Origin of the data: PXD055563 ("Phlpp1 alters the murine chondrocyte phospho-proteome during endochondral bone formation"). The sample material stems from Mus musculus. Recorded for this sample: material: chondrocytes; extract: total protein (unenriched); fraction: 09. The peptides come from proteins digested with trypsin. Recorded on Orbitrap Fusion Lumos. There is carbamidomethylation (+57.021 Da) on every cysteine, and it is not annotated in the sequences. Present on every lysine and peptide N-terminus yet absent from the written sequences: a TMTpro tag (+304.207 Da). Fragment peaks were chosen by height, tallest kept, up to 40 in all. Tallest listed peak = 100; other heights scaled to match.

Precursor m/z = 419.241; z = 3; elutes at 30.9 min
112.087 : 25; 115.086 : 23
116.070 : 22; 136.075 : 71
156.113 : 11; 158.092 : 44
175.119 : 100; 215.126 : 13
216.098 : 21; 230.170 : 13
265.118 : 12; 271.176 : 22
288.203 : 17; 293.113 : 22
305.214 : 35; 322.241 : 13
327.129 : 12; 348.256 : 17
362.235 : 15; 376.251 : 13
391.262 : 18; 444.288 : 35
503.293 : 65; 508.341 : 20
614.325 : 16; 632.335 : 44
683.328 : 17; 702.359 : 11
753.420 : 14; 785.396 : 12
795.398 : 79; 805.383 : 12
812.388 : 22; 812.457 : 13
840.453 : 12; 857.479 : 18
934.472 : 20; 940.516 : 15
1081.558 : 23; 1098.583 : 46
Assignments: {"y_1+": 175.119, "y_2+": 288.203, "y_4+": 503.293, "y_5+": 632.335, "y_6+": 795.398, "b_3+": 753.420, "b_4+": 840.453, "y_1-NH3+": 158.092, "y_2-NH3+": 271.176, "y_5-H2O+": 614.325, "a_4+": 812.457, "SQ internal": 216.098, "YE-CO internal": 265.118, "YE internal": 293.113, "immonium R-NH3": 112.087, "immonium Y": 136.075, "tag ion": 305.214}
Best candidate: RYESQLR
P(correct): 99%
Chemical formula: C48[13C]7H91N15[15N]2O16 | Calculated monoisotopic mass: 1254.7005 Da | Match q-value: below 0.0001 | Precursor neutral mass: 1254.701 Da | Residues whose order the peaks leave open: none